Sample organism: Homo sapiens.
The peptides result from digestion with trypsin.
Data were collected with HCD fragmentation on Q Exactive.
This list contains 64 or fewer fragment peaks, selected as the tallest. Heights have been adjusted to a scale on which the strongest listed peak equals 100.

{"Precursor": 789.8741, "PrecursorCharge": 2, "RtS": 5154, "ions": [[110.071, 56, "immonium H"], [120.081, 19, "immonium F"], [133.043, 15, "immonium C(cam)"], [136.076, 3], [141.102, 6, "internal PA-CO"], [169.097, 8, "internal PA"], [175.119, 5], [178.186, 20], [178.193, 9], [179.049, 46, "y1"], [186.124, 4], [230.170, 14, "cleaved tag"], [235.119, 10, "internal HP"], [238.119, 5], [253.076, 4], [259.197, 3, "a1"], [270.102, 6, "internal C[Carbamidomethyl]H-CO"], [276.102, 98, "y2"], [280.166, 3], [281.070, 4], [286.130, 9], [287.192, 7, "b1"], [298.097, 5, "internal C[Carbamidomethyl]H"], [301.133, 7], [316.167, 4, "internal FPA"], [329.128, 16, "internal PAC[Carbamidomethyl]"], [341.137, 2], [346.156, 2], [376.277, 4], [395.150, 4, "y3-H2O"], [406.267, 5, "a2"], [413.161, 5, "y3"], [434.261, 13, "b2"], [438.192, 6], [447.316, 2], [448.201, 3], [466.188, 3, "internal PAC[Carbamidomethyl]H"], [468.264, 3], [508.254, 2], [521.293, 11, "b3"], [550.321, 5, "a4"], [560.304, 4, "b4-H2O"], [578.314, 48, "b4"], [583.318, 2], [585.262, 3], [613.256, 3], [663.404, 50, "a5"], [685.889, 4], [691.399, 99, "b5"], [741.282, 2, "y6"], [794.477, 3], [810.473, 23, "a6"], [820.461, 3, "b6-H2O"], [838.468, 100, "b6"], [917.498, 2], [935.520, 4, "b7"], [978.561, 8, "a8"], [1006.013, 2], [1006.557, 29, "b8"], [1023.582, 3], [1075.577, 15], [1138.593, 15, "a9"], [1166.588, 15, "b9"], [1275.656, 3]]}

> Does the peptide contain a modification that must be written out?
Yes. Reportable: a TMT 6/10/11-plex tag on the N-terminus, carbamidomethylation on C9 and carbamidomethylation on C12.

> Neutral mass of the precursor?
Mass (neutral) 1577.734 Da, computed as (m/z − 1.00728) × 2.

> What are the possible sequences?
[TMT6plex]-GFSGIFPAC[Carbamidomethyl]HPC[Carbamidomethyl] - confident, 99%

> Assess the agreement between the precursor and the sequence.
The calculated m/z equals 789.8734; accordingly, the error equals +0.9 ppm.

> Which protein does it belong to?
Laminin subunit beta-2 (LAMB2, P55268), residues 1179 to 1190.